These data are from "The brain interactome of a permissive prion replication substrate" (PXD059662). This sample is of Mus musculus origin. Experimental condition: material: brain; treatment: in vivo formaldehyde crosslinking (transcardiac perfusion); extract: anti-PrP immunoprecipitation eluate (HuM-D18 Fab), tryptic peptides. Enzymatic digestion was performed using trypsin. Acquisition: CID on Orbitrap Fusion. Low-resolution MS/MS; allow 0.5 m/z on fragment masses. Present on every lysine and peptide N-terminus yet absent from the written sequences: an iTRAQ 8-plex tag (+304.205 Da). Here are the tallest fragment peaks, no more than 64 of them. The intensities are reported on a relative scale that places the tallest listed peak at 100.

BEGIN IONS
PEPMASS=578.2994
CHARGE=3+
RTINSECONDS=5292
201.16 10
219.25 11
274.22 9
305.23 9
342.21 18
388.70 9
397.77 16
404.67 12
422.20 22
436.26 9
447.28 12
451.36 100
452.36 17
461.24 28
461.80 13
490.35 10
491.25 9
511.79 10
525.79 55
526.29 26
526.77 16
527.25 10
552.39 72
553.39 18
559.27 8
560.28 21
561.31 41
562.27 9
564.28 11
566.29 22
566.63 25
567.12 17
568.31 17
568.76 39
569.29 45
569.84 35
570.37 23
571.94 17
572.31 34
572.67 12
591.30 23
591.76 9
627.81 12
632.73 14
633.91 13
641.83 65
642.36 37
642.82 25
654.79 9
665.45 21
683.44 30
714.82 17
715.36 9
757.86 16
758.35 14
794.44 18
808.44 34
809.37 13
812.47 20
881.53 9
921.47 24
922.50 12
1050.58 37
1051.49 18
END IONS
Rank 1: MQEDIEMTK
Match confidence: 0.99
Molecular formula: C59[13C]14H125N17[15N]2O24S2; Monoisotopic mass: 1731.8997 Da; Share of listed intensity explained: 48%; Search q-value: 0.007; Measured neutral mass: 1731.876 Da; Residues the ladder does not order: E3-D4
Peaks accounted for:
* 451.36 = y1
* 552.39 = y2
* 683.44 = y3
* 342.21 = y3++
* 812.47 = y4
* 436.26 = b1
* 564.28 = b2
* 808.44 = b4
* 404.67 = b4++
* 921.47 = b5
* 461.24 = b5++
* 1050.58 = b6
* 525.79 = b6++
* 591.30 = b7++
* 641.83 = b8++
* 665.45 = y3-H2O or a3
* 572.31 = precursor-H2O+++
* 452.36 = y1 M+1
* 553.39 = y2 M+1
* 809.37 = b4 M+1
* 922.50 = b5 M+1
* 1051.49 = b6 M+1